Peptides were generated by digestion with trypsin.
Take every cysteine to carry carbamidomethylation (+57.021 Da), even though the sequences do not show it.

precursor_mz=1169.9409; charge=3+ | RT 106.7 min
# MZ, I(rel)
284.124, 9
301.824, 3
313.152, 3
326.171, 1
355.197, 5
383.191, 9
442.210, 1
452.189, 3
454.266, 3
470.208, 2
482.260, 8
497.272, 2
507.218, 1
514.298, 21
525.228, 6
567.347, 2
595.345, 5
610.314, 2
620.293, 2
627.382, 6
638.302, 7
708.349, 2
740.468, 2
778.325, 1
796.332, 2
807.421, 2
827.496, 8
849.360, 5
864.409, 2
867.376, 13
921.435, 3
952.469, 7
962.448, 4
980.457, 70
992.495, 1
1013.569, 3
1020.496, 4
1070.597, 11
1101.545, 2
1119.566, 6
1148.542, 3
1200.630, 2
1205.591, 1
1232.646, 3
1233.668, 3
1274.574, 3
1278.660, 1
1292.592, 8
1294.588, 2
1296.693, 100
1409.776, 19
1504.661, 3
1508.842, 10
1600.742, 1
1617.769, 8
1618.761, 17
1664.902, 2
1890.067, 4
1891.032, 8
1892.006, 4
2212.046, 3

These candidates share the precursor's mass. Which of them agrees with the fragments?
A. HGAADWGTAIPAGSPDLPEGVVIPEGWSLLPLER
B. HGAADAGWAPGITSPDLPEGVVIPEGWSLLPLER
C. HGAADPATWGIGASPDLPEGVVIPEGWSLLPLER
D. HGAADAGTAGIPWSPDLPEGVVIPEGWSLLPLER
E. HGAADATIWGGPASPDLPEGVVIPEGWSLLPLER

Answer A: HGAADWGTAIPAGSPDLPEGVVIPEGWSLLPLER. Matching b and y ions: 18 for A, 15 for B, 15 for C, 15 for D and 16 for E.

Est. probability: 99%
Labelled peaks: 284.124 PEG internal, 313.152 PAGS internal, 326.171 PDL internal, 383.191 PEGV internal, 452.189 b5, 482.260 PEGVV internal, 497.272 y4-17, 514.298 y4, 525.228 PAGSPD internal, 595.345 PEGVVI internal, 627.382 y5, 740.468 y6, 778.325 b8-18, 796.332 b8, 827.496 y7, 849.360 b9-18, 867.376 b9, 962.448 b10-18, 980.457 b10, 1013.569 y8, 1070.597 y9, 1148.542 b12, 1274.574 b14-18, 1292.592 b14, 1296.693 y11, 1409.776 y12, 1504.661 b16, 1508.842 y13, 1617.769 b17, 1891.032 y17